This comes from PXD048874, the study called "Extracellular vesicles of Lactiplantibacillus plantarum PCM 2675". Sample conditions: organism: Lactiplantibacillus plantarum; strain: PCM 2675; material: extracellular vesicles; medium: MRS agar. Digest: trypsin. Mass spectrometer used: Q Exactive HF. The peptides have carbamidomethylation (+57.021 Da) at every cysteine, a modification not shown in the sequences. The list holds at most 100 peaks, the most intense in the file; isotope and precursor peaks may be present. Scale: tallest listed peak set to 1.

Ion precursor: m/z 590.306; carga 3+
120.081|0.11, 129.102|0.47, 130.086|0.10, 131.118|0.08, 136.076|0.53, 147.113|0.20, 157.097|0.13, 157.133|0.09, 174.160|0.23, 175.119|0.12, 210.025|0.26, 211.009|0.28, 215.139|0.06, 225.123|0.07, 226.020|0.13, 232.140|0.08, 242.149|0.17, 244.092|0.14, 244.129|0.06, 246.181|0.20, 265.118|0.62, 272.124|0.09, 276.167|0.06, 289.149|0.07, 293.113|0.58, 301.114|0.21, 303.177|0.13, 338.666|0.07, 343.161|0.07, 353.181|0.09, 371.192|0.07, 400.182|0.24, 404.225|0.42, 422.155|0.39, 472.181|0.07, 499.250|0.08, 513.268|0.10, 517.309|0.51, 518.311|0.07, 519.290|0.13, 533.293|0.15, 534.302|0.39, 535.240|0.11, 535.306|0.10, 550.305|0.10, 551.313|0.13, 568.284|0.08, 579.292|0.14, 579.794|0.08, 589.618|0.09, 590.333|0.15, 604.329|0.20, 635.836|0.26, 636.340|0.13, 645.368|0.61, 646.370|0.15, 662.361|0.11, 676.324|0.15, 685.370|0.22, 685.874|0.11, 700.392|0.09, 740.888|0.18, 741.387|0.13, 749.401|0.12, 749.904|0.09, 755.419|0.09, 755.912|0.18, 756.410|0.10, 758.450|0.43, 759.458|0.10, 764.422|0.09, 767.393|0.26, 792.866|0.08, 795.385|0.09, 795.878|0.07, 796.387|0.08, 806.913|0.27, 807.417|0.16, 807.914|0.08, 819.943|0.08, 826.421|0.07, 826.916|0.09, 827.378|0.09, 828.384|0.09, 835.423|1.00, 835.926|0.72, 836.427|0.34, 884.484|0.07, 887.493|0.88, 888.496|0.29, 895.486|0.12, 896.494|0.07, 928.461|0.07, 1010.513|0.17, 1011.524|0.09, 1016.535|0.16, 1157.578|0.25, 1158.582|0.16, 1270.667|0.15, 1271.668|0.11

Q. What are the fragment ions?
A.
imm(F) 120.081
a2 129.102
y1-NH3 130.086
imm(Y) 136.076
y1 147.113
b2 157.097
a3 244.129
y2 246.181
b3 272.124
internal-GDQ 301.114
internal-DQV 343.161
b4 400.182
b5 499.250
y5 533.293
y10 2+ 579.292
y10 2+ M+1 579.794
y6 604.329
y11 2+ 635.836
y11 2+ M+1 636.340
y12 2+ 685.370
y12 2+ M+1 685.874
y13-NH3 2+ 740.888
y13-NH3 2+ M+1 741.387
y13 2+ 749.401
y13 2+ M+1 749.904
y7 767.393
y14 2+ 806.913
y14 2+ M+1 807.417
y14 2+ M+2 807.914
y15-H2O 2+ 826.421
y15-NH3 2+ 826.916
y15 2+ 835.423
y15 2+ M+1 835.926
y15 2+ M+2 836.427
y8 895.486
y8 M+1 896.494
y9 1010.513
y9 M+1 1011.524
y10 1157.578
y10 M+1 1158.582
y11 1270.667
y11 M+1 1271.668

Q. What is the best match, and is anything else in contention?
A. VGDQVLFDKYAGTEVK
Match confidence: very high, 99%
Other candidates: nothing close
Probable second peptide in the scan: YEELQITAGR (2+), giving y1 175.119, y2 232.140, b2 293.113, y3 303.177, y4 404.225, b3 422.155, y5 517.309, b4 535.240, y6 645.368, y7 758.450, y8 887.493, y9 1016.535